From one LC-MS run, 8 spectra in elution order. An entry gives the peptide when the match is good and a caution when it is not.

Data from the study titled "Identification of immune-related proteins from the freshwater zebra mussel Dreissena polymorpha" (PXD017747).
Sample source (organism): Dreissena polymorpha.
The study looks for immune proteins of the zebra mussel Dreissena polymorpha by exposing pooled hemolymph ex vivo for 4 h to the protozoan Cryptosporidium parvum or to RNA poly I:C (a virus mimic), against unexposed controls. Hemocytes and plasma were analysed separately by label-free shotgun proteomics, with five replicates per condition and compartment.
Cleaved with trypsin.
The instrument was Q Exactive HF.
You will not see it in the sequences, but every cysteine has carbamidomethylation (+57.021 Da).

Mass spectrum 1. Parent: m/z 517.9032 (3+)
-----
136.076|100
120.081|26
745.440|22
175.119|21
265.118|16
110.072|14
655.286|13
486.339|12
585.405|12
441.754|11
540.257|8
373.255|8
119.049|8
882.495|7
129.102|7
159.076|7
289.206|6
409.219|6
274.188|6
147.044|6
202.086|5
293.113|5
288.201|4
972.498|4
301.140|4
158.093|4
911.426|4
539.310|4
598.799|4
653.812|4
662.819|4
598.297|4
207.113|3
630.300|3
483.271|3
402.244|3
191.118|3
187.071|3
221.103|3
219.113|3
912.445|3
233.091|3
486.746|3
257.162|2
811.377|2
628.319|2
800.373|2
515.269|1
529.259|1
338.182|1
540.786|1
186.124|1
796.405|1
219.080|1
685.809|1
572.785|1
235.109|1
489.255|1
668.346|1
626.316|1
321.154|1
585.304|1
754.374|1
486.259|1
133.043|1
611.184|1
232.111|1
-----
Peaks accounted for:
  175.119 y1
  274.188 y2
  402.244 y3
  539.310 y4
  668.346 y5
  796.405 y6
  911.426 y7
  187.071 b2
  158.093 y1-NH3
  257.162 y2-NH3
  159.076 a2
  191.118 int(AF-CO)
  207.113 int(AY-CO)
  219.113 int(AF)
  235.109 int(AY)
  110.072 imm H
  120.081 imm F
  136.076 imm Y
Assignment: DAFAAYDQEHQVR as its M+2 isotope - good
Chemical formula: C67H96N20O23
Share of listed intensity explained: 48%
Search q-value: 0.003

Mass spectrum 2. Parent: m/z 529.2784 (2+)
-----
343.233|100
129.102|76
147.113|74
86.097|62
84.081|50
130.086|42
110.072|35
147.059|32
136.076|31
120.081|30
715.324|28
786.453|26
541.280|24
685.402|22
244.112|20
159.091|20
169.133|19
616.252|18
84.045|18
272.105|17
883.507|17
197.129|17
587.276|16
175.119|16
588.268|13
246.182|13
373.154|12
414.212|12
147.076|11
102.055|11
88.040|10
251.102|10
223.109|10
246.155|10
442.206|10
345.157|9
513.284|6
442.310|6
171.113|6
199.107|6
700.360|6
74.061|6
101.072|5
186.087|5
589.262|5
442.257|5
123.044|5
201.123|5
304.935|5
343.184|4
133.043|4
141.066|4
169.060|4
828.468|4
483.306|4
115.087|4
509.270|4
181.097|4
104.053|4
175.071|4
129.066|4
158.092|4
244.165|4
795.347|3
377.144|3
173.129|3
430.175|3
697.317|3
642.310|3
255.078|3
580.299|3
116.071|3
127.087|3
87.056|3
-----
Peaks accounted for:
  147.113 y1
  246.182 y2
  343.233 y3
  685.402 y6
  786.453 y7
  883.507 y8
  442.257 y8²⁺
  272.105 b2
  373.154 b3
  430.175 b4
  616.252 b5
  715.324 b6
  129.102 y1-H2O
  130.086 y1-NH3
  697.317 b6-H2O
  147.059 a1
  244.112 a2
  345.157 a3
  169.133 int(VP-CO)
  171.113 int(PT-CO)
  181.097 int(PT-H2O)
  197.129 int(VP)
  199.107 int(PT)
  442.206 int(PTGW)
  541.280 int(PTGWV)
  74.061 imm T
  84.081 imm K-NH3
  104.053 imm M
  159.091 imm W
Assignment: [Carbamyl]-MPTGWVPVK - good
Chemical formula: C49H76N12O12S
Share of listed intensity explained: 62%
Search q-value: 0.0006

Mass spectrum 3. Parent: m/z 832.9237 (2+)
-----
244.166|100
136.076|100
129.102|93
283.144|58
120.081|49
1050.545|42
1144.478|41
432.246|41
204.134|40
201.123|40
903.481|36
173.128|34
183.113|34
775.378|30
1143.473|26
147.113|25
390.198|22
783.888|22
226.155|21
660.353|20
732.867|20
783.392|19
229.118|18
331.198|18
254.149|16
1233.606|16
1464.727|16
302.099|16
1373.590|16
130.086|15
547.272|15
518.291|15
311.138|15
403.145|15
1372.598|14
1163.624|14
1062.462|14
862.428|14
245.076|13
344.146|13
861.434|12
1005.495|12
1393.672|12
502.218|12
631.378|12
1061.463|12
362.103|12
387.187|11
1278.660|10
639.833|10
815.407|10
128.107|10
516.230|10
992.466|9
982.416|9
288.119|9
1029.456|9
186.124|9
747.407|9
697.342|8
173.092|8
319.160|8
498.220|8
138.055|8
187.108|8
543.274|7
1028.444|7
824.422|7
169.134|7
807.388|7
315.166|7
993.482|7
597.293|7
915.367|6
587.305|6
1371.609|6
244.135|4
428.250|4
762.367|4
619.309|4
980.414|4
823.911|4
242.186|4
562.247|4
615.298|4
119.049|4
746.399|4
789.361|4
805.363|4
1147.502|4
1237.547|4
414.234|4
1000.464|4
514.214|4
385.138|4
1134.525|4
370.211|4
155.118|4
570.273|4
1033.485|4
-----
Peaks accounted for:
  147.113 y1
  244.166 y2
  331.198 y3
  432.246 y4
  547.272 y5
  660.353 y6
  775.378 y7
  903.481 y8
  1050.545 y9
  1163.624 y10
  1278.660 y11
  639.833 y11²⁺
  1393.672 y12
  697.342 y12²⁺
  1464.727 y13
  732.867 y13²⁺
  783.392 y14²⁺
  201.123 b2
  387.187 b4
  502.218 b5
  615.298 b6
  762.367 b7
  1005.495 b9
  1233.606 b11
  129.102 y1-H2O
  130.086 y1-NH3
  226.155 y2-H2O
  414.234 y4-H2O
  183.113 b2-H2O
  254.149 b3-H2O
  597.293 b6-H2O
  173.128 a2
  587.305 a6
  823.911 precursor-H2O²⁺
  173.092 int(TA)
  229.118 int(DL)
  288.119 int(TAD)
  302.099 int(ADD)
  344.146 int(DDL)
  403.145 int(TADD)
  120.081 imm F
  783.888 y14²⁺ isotope
Assignment: VTADDLFKDIDTSPK - fair

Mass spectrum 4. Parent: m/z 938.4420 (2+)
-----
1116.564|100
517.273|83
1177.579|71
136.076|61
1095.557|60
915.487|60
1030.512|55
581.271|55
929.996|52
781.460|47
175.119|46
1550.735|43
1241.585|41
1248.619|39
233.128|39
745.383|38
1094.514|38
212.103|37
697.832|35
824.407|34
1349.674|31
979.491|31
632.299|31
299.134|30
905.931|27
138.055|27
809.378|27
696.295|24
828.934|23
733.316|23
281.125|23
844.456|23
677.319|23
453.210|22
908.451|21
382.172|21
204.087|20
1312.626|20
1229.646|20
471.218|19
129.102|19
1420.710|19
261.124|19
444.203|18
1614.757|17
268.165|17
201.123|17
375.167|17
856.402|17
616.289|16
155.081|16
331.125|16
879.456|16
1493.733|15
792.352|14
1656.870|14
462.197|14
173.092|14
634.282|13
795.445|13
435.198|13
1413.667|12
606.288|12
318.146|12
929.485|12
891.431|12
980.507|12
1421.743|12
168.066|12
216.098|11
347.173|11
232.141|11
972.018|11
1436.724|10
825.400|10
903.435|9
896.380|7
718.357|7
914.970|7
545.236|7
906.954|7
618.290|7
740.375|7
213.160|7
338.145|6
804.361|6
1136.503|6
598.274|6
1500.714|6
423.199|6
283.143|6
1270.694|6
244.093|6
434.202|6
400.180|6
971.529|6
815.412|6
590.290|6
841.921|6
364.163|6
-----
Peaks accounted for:
  175.119 y1
  423.199 y3
  581.271 y5
  696.295 y6
  809.378 y7
  908.451 y8
  979.491 y9
  1094.514 y10
  1241.585 y11
  1312.626 y12
  1413.667 y13
  1500.714 y14
  1614.757 y16
  856.402 y17²⁺
  261.124 b2
  318.146 b3
  375.167 b4
  462.197 b5
  634.282 b7
  896.380 b9
  517.273 y5-CH4SO
  632.299 y6-CH4SO
  745.383 y7-CH4SO
  792.352 y7-NH3
  844.456 y8-CH4SO
  891.431 y8-NH3
  915.487 y9-CH4SO
  1030.512 y10-CH4SO
  1177.579 y11-CH4SO
  1248.619 y12-CH4SO
  1349.674 y13-CH4SO
  1493.733 y15-CH4SO
  1550.735 y16-CH4SO
  824.407 y17-CH4SO²⁺
  545.236 b6-H2O
  233.128 a2
  347.173 a4
  434.202 a5
  606.288 a7
  905.931 precursor-CH4SO²⁺
  212.103 int(PGG)
  299.134 int(PGGS)
  400.180 int(PGGST)
  471.218 int(PGGSTA)
  136.076 imm Y
Assignment: YPGGSTAFDAVIDGTTM[Oxidation]R as its M+1 isotope - good
Chemical formula: C80H123N21O29S
Share of listed intensity explained: 57%
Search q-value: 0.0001
Protein's organism: Dreissena polymorpha

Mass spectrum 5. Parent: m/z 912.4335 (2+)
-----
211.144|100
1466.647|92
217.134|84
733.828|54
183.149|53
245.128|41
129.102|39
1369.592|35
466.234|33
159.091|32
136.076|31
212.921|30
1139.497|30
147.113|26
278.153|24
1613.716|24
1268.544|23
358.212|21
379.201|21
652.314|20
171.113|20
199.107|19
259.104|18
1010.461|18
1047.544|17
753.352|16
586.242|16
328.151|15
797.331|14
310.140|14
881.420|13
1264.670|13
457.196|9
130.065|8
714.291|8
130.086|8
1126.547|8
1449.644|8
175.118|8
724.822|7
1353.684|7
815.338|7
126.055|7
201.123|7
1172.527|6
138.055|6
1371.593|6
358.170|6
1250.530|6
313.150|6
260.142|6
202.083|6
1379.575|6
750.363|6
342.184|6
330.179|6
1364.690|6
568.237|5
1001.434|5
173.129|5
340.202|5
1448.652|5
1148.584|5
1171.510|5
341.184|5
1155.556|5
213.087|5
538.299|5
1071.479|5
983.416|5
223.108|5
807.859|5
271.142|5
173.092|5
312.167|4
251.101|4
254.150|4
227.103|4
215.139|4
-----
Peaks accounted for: no assignments
Assignment: unidentified

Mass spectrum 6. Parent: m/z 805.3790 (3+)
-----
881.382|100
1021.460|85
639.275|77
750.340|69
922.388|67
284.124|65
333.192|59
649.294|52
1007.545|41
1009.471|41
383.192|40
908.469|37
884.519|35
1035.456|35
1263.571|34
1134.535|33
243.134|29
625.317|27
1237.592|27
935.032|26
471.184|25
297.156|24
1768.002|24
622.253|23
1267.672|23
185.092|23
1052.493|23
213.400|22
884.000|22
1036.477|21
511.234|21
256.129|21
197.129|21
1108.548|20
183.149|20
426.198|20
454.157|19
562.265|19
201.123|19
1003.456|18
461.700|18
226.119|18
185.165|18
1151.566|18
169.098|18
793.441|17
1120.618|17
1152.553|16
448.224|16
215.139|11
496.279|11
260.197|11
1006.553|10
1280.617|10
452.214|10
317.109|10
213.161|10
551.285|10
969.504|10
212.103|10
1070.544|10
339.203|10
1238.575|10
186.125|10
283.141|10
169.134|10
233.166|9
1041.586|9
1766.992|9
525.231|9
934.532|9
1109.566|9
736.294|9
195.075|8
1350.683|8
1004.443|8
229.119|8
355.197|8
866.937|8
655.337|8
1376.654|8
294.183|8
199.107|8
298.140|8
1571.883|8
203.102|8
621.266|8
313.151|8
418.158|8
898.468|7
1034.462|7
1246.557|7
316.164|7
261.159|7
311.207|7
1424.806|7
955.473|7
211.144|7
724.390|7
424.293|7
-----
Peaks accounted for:
  333.192 y2
  448.224 y3
  562.265 y4
  649.294 y5
  750.340 y6
  881.382 y7
  1052.493 y8
  1151.566 y9
  1280.617 y10
  212.103 b2
  471.184 b5
  639.275 b7
  922.388 b10
  1021.460 b11
  1134.535 b12
  1263.571 b13
  316.164 y2-NH3
  1034.462 y8-H2O
  1035.456 y8-NH3
  1376.654 y11-NH3
  195.075 b2-NH3
  454.157 b5-NH3
  621.266 b7-H2O
  622.253 b7-NH3
  1003.456 b11-H2O
  1004.443 b11-NH3
  1246.557 b13-NH3
  169.098 int(PA)
  185.092 int(SP)
  185.165 int(VI-CO)
  201.123 int(EV-CO)
  213.161 int(VI)
  215.139 int(IE-CO)
  226.119 int(APG)
  229.119 int(EV)
  243.134 int(IE)
  256.129 int(SPA)
  284.124 int(PGE)
  313.151 int(GSPA)
  317.109 int(SND)
  383.192 int(PGEV)
  418.158 int(TSND)
  452.214 int(PAPGE)
  496.279 int(PGEVI)
  525.231 int(PDGSPA)
  551.285 int(PAPGEV)
  625.317 int(PGEVIE)
Assignment: NPDGSPAPGEVIEVK[Carbamyl]MTSNDWK - good
Chemical formula: C103H160N28O37S
Share of listed intensity explained: 61%
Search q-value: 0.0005
Protein's organism: Dreissena polymorpha

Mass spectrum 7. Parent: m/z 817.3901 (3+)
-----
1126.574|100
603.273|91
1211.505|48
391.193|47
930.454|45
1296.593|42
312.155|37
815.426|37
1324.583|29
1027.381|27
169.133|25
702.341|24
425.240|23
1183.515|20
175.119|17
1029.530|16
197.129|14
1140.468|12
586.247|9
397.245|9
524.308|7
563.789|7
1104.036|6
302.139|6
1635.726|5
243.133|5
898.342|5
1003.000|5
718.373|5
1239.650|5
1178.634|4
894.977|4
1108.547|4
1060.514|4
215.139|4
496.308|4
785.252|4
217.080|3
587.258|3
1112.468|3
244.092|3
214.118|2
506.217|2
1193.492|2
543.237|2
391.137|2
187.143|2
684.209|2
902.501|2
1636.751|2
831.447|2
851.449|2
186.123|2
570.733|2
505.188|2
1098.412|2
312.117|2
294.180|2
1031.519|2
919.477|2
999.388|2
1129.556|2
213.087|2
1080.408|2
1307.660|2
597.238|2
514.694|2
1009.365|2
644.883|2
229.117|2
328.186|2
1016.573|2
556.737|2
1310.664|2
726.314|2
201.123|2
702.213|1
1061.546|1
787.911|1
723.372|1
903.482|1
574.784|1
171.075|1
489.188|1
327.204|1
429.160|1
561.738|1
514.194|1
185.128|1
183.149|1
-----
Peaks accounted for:
  175.119 y1
  391.193 y3
  506.217 y4
  603.273 y5
  302.139 y5²⁺
  702.341 y6
  815.426 y7
  930.454 y8
  1029.530 y9
  1126.574 y10
  563.789 y10²⁺
  1239.650 y11
  1003.000 y18²⁺
  1060.514 y19²⁺
  1104.036 y20²⁺
  244.092 b3
  684.209 b7
  785.252 b8
  898.342 b9
  1027.381 b10
  1140.468 b11
  1211.505 b12
  1324.583 b13
  1635.726 b16
  489.188 y4-NH3
  586.247 y5-NH3
  1108.547 y10-H2O
  1009.365 b10-H2O
  1193.492 b12-H2O
  999.388 a10
  1112.468 a11
  1296.593 a13
  169.133 int(PV-CO)
  185.128 int(LA)
  187.143 int(TI-CO)
  197.129 int(PV)
  201.123 int(DL-CO)
  213.087 int(PD)
  215.139 int(TI)
  217.080 int(ES)
  229.117 int(DL)
  243.133 int(IE)
  312.155 int(PVD)
  328.186 int(VDL)
  425.240 int(LPVD)
  429.160 int(PDSE)
  524.308 int(PVDLV)
Assignment: GGESDSETIELALPVDLVPDSER with a sodium ion in place of a proton (+21.982 Da); the site is not settled - good
Protein's organism: Dreissena polymorpha

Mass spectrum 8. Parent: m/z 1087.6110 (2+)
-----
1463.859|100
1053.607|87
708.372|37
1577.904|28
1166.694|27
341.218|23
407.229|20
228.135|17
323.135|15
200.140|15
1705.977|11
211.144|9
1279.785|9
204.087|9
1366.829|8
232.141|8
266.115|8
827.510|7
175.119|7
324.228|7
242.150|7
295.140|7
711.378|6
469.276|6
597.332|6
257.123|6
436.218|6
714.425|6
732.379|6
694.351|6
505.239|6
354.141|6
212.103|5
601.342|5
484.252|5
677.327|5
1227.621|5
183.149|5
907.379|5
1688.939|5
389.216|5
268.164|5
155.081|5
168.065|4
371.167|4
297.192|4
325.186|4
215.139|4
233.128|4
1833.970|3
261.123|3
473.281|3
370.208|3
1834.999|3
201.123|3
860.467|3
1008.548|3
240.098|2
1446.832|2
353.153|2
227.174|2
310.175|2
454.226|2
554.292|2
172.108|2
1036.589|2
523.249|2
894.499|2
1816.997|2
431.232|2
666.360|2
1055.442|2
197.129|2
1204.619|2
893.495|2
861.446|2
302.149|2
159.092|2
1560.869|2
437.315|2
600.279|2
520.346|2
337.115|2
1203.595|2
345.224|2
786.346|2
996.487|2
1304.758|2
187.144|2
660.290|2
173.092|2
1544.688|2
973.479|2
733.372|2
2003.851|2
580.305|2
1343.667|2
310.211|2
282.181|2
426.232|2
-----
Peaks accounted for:
  175.119 y1
  232.141 y2
  345.224 y3
  473.281 y4
  601.342 y5
  714.425 y6
  827.510 y7
  1053.607 y9
  1166.694 y10
  1279.785 y11
  1463.859 y13
  1577.904 y14
  228.135 b2
  341.218 b3
  469.276 b4
  597.332 b5
  711.378 b6
  1008.548 b9
  1036.589 y9-NH3
  1446.832 y13-NH3
  1560.869 y14-NH3
  1688.939 y15-NH3
  1816.997 y16-NH3
  580.305 b5-NH3
  694.351 b6-NH3
  200.140 a2
  183.149 int(LP-CO)
  201.123 int(SL)
  211.144 int(LP)
  212.103 int(NP)
  227.174 int(LL)
  242.150 int(LQ)
  257.123 int(QQ)
  324.228 int(LLP)
  370.208 int(LQQ)
  371.167 int(QQN)
  484.252 int(LQQN)
Assignment: NLLQQNPSLLPELLQQIGR - good
Chemical formula: C96H164N28O29
Share of listed intensity explained: 62%
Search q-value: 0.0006